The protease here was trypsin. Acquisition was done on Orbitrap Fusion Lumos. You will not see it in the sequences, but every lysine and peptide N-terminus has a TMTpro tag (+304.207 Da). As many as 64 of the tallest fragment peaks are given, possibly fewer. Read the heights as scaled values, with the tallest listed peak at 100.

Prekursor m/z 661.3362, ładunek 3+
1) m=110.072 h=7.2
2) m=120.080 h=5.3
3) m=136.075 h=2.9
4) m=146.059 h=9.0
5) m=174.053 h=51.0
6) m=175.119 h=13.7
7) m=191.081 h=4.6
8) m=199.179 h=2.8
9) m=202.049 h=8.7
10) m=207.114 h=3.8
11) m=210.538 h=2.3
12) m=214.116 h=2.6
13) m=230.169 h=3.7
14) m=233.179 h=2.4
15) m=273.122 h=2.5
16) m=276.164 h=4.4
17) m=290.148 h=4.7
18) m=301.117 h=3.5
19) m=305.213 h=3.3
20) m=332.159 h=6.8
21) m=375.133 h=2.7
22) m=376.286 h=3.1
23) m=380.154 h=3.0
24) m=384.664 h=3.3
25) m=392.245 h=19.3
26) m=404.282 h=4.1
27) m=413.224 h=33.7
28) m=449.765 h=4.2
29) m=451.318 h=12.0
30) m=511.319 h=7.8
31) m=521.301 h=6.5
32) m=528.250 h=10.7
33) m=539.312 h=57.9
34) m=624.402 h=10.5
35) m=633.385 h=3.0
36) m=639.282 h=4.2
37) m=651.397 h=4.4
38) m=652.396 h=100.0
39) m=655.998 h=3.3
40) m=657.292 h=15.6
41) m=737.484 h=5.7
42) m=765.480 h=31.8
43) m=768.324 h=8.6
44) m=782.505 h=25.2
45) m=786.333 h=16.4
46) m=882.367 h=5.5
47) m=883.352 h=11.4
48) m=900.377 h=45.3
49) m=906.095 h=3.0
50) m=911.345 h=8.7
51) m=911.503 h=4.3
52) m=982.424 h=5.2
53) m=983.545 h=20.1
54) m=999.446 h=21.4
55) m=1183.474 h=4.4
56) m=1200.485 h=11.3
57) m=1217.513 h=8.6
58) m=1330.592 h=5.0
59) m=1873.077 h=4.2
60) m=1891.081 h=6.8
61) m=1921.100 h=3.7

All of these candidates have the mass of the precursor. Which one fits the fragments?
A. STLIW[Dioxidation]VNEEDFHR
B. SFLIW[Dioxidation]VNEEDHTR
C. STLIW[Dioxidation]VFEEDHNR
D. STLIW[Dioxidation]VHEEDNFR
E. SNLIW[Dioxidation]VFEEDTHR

Choice B, SFLIW[Dioxidation]VNEEDHTR.

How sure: 0.90
Identified fragments: immonium H at 110.072; immonium F at 120.080; y1 at 175.119; y3^2 at 207.114; int. VN at 214.116; y2 at 276.164; tag ion at 305.213; int. IW[Dioxidation] at 332.159; y6-18^2 at 384.664; b1 at 392.245; y3 at 413.224; a2 at 511.319; b2-18 at 521.301; y4 at 528.250; b2 at 539.312; a3 at 624.402; y5-18 at 639.282; b3 at 652.396; y5 at 657.292; a4 at 737.484; b4 at 765.480; y6-18 at 768.324; y6 at 786.333; y7-18 at 882.367; y7-17 at 883.352; y7 at 900.377; y8-17 at 982.424; b5 at 983.545; y8 at 999.446; y9-17 at 1200.485; y9 at 1217.513; y10 at 1330.592